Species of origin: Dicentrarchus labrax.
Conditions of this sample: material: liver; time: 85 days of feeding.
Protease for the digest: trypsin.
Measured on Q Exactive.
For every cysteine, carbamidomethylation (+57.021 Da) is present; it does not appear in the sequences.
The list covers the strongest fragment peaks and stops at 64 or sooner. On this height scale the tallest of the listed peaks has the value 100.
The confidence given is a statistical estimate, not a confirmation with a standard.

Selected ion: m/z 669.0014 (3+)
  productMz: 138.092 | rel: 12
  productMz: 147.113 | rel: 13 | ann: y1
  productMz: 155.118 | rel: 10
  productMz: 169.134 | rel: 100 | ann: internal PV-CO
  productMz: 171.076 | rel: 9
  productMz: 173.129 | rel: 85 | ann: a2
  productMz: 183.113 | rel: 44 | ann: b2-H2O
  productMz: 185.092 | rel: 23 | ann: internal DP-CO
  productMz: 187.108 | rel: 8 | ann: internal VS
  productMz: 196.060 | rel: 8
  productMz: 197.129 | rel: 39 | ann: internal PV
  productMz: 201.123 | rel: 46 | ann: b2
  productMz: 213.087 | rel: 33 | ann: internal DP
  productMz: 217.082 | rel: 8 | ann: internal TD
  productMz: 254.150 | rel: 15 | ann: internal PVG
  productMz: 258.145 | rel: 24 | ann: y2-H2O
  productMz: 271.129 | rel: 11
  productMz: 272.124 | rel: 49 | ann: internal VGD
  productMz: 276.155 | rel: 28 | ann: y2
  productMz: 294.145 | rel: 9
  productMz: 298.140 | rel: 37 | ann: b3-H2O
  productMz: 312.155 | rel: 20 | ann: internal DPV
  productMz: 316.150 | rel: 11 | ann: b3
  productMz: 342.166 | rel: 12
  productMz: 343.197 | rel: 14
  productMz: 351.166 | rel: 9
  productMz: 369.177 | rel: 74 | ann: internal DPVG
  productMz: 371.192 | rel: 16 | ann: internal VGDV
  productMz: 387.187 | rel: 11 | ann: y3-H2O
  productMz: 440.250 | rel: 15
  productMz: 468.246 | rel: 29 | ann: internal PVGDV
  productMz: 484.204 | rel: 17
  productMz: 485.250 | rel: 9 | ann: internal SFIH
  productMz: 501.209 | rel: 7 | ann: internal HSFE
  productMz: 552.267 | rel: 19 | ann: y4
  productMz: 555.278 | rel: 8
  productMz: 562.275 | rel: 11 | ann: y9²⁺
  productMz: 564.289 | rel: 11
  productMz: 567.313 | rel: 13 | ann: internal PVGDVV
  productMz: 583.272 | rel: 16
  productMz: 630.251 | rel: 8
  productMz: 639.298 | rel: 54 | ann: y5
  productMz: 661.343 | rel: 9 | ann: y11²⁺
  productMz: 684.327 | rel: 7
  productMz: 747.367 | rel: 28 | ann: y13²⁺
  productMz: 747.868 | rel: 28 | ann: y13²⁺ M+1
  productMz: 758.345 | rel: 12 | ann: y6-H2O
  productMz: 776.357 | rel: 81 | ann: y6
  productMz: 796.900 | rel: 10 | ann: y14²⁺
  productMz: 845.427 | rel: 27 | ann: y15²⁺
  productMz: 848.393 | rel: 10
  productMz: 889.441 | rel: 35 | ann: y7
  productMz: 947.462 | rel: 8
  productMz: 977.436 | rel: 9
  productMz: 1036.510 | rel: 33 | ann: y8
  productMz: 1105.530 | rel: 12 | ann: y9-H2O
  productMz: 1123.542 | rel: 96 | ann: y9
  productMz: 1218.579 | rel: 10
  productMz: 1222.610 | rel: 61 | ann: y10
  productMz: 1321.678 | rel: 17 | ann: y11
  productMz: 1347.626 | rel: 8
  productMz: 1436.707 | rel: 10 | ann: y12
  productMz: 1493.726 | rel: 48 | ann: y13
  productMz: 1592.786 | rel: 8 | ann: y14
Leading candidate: VTDPVGDVVSFIHSFEEK
Estimated confidence: near certain
Mods: none
Theoretical neutral mass: 2003.9840 Da
Mass error: -0.8 ppm
Bonds covered: 15 of 17
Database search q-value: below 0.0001
Order not shown by the fragments: V1-T2, F15-E16